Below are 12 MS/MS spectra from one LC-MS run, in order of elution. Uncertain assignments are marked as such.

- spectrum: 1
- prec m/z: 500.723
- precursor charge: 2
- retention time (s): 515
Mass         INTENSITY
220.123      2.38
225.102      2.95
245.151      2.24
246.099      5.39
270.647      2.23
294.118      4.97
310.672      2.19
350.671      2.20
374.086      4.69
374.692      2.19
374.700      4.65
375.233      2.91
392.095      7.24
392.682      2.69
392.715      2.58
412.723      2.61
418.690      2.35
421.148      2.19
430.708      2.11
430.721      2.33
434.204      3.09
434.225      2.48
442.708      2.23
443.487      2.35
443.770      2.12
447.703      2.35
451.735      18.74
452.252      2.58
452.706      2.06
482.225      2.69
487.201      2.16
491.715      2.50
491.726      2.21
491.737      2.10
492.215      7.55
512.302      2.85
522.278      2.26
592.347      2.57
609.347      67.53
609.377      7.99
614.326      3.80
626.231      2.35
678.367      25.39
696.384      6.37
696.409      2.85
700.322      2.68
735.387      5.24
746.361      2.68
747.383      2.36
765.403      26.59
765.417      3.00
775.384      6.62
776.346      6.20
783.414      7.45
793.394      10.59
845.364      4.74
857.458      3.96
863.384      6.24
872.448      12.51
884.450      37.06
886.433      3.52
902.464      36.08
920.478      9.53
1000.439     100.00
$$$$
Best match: HSS[+79.9663]PHISR - 98%
Assignments: [(375.233, "y3 +ISR"), (512.302, "y4 +H"), (609.347, "y5 +P"), (776.346, "y6 +S[+79.9663]"), (863.384, "y7 +S"), (225.102, "b2 +HS"), (392.095, "b3 +S[+79.9663]"), (678.367, "y6-H3PO4"), (765.403, "y7-H3PO4"), (845.364, "y7-H2O"), (294.118, "b3-H3PO4"), (374.086, "b3-H2O"), (451.735, "precursor-H3PO4^2"), (491.715, "precursor-H2O^2"), (492.215, "precursor-NH3^2"), (1000.439, "precursor")]

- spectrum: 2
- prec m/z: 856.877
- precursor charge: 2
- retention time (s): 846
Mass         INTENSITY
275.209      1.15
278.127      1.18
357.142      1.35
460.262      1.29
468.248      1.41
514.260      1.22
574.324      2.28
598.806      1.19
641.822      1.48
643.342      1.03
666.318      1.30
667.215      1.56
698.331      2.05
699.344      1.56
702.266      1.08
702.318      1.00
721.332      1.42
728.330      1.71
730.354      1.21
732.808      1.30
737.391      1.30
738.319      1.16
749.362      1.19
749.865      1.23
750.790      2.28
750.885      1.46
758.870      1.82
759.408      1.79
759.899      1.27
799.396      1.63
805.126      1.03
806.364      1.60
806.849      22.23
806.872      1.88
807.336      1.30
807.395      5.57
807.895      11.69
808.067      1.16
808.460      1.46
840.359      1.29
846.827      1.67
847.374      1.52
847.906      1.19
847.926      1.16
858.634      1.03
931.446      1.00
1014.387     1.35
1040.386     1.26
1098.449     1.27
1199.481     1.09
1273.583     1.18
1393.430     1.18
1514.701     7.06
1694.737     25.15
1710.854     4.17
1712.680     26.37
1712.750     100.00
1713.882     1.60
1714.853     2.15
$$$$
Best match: EEVRTS[+79.9663]PRPAS[+79.9663]PAR - 60% / anything else - 40%
Assignments: [(931.446, "y8"), (1098.449, "y9 +S[+79.9663]"), (1199.481, "y10 +T"), (514.260, "b4"), (807.895, "precursor-H3PO4^2"), (1712.750, "precursor")]

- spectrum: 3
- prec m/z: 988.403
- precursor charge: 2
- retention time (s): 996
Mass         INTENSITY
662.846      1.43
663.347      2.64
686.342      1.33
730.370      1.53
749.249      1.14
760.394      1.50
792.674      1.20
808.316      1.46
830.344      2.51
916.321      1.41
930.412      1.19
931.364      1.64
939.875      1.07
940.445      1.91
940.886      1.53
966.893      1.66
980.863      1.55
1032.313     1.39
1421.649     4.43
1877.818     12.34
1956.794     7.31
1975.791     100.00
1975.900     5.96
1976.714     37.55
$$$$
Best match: GGSDGT[+79.9663]PRGS[+79.9663]PSPASVSSGR - 70% / GGS[+79.9663]DGTPRGS[+79.9663]PSPASVSSGR - 10% / GGSDGT[+79.9663]PRGSPS[+79.9663]PASVSSGR - 10% / anything else - 10%
Assignments for the first candidate: [(663.347, "y7"), (760.394, "y8 +P"), (1421.649, "y14"), (830.344, "y16^2 +GT[+79.9663]"), (931.364, "y18^2 +SD"), (1032.313, "b10"), (1975.791, "precursor")]

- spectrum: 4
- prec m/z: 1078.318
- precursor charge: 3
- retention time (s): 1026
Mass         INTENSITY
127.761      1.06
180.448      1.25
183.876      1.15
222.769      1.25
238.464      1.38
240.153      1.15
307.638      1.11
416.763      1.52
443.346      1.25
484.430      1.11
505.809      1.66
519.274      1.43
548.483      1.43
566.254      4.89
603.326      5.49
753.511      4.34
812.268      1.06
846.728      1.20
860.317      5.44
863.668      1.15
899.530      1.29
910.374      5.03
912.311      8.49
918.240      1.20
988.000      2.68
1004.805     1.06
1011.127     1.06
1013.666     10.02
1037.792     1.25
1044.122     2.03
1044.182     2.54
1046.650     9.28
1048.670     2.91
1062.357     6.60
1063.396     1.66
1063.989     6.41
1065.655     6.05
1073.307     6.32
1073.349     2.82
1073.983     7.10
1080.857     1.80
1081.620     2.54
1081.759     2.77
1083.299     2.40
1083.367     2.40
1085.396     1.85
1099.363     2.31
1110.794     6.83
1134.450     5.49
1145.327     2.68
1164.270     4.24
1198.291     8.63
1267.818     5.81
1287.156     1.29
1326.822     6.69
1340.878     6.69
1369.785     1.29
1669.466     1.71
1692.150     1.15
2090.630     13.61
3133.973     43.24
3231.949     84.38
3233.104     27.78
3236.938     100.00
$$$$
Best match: none found

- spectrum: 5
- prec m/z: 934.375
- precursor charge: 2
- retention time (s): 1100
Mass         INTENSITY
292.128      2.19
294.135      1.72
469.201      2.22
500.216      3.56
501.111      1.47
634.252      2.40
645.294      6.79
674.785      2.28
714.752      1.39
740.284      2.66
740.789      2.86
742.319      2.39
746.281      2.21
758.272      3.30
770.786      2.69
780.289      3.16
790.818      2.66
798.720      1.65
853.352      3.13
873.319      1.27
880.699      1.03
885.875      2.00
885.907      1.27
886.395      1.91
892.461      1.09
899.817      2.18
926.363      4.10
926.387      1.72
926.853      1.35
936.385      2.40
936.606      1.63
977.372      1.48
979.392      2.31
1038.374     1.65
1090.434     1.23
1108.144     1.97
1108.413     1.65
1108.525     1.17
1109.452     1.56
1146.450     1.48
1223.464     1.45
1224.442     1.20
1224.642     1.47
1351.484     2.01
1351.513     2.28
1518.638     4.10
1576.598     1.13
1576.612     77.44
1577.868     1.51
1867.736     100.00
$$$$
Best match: YQPQQDMSQEGY[+79.9663]GTR - 80% / YQPQQDMSQEGYGT[+79.9663]R - 5% / anything else - 15%
Assignments for the first candidate: [(977.372, "y8"), (1108.413, "y9 +M"), (1351.484, "y11 +QD"), (740.284, "y12^2 +Q"), (1576.612, "y13 +P"), (292.128, "b2 +YQ"), (645.294, "b5 +PQQ"), (873.319, "y7-NH3"), (780.289, "y13-NH3^2"), (500.216, "b4-NH3"), (742.319, "b6-H2O"), (1867.736, "precursor"), (469.201, "PQQD internal"), (740.789, "y12^2 M+1")]

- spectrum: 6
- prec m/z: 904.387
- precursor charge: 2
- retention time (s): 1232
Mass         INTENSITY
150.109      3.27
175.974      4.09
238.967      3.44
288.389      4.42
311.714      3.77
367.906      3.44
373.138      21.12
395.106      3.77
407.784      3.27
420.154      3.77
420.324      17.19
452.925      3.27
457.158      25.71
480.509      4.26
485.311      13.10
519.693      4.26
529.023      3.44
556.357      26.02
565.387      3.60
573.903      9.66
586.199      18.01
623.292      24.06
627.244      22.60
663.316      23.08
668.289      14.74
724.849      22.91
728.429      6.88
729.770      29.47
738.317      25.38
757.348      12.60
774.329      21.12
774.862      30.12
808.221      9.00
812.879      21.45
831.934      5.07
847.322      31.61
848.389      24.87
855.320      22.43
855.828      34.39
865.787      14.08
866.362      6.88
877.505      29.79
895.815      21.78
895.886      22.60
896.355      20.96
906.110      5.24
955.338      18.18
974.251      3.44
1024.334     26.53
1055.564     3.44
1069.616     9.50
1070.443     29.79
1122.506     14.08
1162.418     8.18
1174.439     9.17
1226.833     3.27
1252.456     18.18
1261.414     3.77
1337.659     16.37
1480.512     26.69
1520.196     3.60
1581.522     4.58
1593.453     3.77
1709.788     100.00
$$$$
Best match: unknown

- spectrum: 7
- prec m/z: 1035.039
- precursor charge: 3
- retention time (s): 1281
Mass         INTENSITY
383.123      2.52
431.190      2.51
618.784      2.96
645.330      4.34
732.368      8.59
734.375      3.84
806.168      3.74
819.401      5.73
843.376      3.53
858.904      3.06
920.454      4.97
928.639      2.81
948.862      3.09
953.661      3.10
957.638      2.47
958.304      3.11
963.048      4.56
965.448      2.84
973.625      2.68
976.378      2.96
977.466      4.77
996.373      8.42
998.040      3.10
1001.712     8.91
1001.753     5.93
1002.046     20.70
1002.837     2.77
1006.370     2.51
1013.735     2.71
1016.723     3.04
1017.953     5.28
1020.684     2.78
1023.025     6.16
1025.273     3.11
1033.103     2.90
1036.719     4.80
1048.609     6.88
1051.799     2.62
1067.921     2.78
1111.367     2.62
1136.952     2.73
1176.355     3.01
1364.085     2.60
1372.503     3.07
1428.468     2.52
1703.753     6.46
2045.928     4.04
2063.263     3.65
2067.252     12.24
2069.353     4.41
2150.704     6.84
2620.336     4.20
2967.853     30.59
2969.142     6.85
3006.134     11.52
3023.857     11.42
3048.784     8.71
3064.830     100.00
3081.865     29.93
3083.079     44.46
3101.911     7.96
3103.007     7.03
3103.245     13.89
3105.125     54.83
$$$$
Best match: DC[+57.0215]KLTC[+57.0215]NY[+79.9663]GNGGC[+57.0215]QHTC[+57.0215]DDT[+79.9663]EQGPR - 20% / DC[+57.0215]KLTC[+57.0215]NY[+79.9663]GNGGC[+57.0215]QHT[+79.9663]C[+57.0215]DDTEQGPR - 5% / anything else - 75%
Assignments for the first candidate: [(1111.367, "b18^2")]

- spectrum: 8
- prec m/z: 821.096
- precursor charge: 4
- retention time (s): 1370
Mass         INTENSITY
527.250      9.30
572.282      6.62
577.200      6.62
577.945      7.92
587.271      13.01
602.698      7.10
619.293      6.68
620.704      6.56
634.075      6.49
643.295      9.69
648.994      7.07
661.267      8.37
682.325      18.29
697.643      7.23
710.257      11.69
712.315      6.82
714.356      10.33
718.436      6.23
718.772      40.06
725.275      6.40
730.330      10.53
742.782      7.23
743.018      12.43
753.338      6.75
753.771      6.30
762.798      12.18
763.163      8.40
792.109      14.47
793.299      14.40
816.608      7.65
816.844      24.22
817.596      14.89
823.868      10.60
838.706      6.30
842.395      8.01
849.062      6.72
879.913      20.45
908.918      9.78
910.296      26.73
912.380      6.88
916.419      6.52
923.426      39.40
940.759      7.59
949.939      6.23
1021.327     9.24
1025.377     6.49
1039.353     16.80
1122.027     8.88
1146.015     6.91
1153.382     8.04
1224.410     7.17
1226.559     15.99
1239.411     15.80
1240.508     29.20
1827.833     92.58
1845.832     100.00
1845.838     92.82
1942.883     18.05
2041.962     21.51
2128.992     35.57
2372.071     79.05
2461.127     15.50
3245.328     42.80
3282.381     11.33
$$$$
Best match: SPSPSSPAAVNHHSSSDISPVSNESTS[+79.9663]SS[+79.9663]PGK - 20% / SPSPSSPAAVNHHSSSDISPVSNESTSS[+79.9663]S[+79.9663]PGK - 15% / SPSPSSPAAVNHHSSSDISPVSNEST[+79.9663]SSS[+79.9663]PGK - 15% / SPSPSSPAAVNHHSSSDISPVSNES[+79.9663]TSSS[+79.9663]PGK - 15% / anything else - 35%
Assignments for the first candidate: [(910.296, "y8"), (1039.353, "y9 +E"), (1153.382, "y10 +N"), (577.200, "y10^2"), (620.704, "y11^2 +S"), (718.772, "y13^2 +PV"), (879.913, "b18^2"), (1845.838, "b19 +S"), (923.426, "b19^2"), (1942.883, "b20 +P"), (2041.962, "b21 +V"), (2128.992, "b22 +S"), (1122.027, "b23^2 +N"), (2372.071, "b24 +E"), (725.275, "y7-H3PO4"), (1021.327, "y9-H2O"), (710.257, "y13-NH3^2"), (753.771, "y14-NH3^2"), (1827.833, "b19-H2O"), (816.608, "precursor-H2O^4"), (816.844, "precursor-NH3^4"), (527.250, "PVSNE internal")]

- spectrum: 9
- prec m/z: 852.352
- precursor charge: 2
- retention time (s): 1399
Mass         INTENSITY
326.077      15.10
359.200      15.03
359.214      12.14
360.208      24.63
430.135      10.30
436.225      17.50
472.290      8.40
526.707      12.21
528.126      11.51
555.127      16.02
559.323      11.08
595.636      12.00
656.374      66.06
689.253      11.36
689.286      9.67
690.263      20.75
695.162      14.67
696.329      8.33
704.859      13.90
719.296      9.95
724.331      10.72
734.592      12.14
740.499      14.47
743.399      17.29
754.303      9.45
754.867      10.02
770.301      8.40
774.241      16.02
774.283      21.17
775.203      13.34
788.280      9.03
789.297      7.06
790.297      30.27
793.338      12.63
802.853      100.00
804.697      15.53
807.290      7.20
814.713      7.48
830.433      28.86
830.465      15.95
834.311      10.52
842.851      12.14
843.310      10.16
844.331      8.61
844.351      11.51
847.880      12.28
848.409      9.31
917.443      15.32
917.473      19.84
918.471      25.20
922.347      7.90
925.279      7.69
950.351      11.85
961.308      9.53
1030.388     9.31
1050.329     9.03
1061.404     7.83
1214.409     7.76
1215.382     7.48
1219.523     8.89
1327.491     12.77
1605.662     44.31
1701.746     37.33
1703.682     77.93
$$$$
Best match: SAS[+79.9663]SC[+57.0215]DVSSSPSLPSR - 55% / SASS[+79.9663]C[+57.0215]DVSSSPSLPSR - 30% / S[+79.9663]ASSC[+57.0215]DVSSSPSLPSR - 10%
Assignments for the first candidate: [(359.200, "y3 +PSR"), (472.290, "y4 +L"), (559.323, "y5 +S"), (656.374, "y6 +P"), (743.399, "y7 +S"), (830.433, "y8 +S"), (917.473, "y9 +S"), (326.077, "b3 +SAS[+79.9663]"), (961.308, "b9"), (724.331, "y14-H3PO4^2"), (555.127, "b5-H2O"), (689.253, "b7-H3PO4"), (950.351, "b10-H3PO4"), (1214.409, "b12-H2O"), (1327.491, "b13-H2O")]

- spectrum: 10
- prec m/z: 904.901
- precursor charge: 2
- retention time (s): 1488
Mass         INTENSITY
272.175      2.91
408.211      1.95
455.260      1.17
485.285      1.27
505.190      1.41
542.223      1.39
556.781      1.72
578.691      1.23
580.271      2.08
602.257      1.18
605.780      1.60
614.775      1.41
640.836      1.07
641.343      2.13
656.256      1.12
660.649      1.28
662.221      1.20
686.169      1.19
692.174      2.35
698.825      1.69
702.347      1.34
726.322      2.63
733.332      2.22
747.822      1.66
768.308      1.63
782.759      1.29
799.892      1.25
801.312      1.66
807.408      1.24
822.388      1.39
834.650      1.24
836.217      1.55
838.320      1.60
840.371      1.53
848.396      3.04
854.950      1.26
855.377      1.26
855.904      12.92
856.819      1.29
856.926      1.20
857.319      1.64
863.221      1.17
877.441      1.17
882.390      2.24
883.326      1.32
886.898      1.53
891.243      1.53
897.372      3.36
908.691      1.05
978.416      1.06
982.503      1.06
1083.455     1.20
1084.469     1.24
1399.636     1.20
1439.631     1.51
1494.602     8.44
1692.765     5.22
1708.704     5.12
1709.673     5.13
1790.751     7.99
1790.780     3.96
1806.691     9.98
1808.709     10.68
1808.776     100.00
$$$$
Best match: NSLPAS[+79.9663]PAHQLSSS[+79.9663]PR - 60% / NSLPAS[+79.9663]PAHQLS[+79.9663]SSPR - 15% / NSLPAS[+79.9663]PAHQLSS[+79.9663]SPR - 10%
Assignments for the first candidate: [(272.175, "y2 +PR"), (726.322, "y6"), (580.271, "y10^2"), (1494.602, "y13 +PAS[+79.9663]"), (747.822, "y13^2"), (1083.455, "b10"), (614.775, "y11-H3PO4^2"), (698.825, "y13-H3PO4^2"), (801.312, "b8-NH3"), (1439.631, "b14-H3PO4"), (855.904, "precursor-H3PO4^2"), (1808.776, "precursor")]

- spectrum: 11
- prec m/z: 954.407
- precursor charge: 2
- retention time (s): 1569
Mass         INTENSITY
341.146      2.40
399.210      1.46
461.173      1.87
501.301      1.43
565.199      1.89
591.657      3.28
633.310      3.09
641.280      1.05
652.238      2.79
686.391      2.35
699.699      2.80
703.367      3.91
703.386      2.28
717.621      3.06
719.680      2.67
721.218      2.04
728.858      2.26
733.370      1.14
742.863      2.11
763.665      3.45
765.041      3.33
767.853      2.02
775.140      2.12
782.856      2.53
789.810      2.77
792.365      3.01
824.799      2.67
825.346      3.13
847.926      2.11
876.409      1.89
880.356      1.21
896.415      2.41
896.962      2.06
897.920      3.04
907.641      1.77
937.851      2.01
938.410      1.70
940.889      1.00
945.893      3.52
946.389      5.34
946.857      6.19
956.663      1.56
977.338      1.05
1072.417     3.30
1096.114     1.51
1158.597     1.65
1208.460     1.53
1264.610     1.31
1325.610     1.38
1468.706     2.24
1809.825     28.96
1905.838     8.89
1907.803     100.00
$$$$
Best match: NLT[+79.9663]SSS[+79.9663]LNDISDKPEK - 25% / NLTS[+79.9663]SS[+79.9663]LNDISDKPEK - 20% / NLTS[+79.9663]S[+79.9663]SLNDISDKPEK - 15% / NLTSS[+79.9663]S[+79.9663]LNDISDKPEK - 10% / anything else - 30%
Assignments for the first candidate: [(501.301, "y4"), (703.367, "y6 +SD"), (1158.597, "y10"), (1325.610, "y11 +S[+79.9663]"), (977.338, "b8"), (565.199, "b5-H2O"), (652.238, "b6-H3PO4"), (767.853, "b14-H3PO4^2"), (945.893, "precursor-NH3^2"), (1907.803, "precursor"), (946.389, "precursor-NH3^2 M+1")]

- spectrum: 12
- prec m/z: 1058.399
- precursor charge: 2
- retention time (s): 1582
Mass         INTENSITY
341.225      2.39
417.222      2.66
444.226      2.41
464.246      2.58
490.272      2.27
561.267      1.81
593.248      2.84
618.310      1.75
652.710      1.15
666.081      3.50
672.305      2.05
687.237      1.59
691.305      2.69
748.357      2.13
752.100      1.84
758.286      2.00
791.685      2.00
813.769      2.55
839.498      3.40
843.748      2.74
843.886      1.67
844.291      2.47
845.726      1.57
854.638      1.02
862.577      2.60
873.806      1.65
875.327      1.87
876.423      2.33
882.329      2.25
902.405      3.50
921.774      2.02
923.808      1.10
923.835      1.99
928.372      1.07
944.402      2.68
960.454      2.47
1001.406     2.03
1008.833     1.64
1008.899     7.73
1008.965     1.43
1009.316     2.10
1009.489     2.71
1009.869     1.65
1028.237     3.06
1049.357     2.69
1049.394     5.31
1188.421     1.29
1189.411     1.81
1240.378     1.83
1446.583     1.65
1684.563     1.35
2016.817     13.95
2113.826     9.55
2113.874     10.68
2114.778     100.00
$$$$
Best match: GLVAAY[+79.9663]SGESDS[+79.9663]EEEQER - 30% / GLVAAY[+79.9663]SGES[+79.9663]DSEEEQER - 30% / GLVAAYS[+79.9663]GESDS[+79.9663]EEEQER - 20% / GLVAAYS[+79.9663]GES[+79.9663]DSEEEQER - 10%
Assignments for the first candidate: [(561.267, "y4"), (1188.421, "y9"), (923.808, "y15^2"), (341.225, "b4"), (928.372, "b9"), (1684.563, "b15"), (672.305, "y5-H2O"), (843.748, "y13-H2O^2"), (1049.394, "precursor-H2O^2")]

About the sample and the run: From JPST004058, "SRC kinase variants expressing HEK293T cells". The analysed material came from Homo sapiens. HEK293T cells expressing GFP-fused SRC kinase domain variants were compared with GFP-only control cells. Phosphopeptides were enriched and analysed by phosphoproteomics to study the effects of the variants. The proteins had been digested by trypsin.